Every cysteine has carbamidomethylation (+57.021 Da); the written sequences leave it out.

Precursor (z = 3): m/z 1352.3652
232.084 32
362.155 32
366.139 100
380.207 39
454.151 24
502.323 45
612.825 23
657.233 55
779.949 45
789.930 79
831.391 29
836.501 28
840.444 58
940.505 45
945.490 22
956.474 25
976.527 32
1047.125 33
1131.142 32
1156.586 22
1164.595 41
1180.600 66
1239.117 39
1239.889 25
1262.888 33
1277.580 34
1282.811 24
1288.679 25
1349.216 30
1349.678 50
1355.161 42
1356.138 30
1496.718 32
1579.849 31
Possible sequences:
- SALELLLSMSEIAQEIDSSSASITPSVYVGQFAQLLEK - 60%
Neutral mass: 4054.074 Da
Matched peaks: 502.323 y4, 789.930 y14++, 840.444 y15++, 940.505 y17++, 1156.586 b11-H2O

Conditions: The sample is from Arabidopsis thaliana. Conditions of this sample: extract: IgG bead affinity purification, in-gel tryptic digest. Proteolysis was carried out with trypsin. Acquisition instrument: maXis.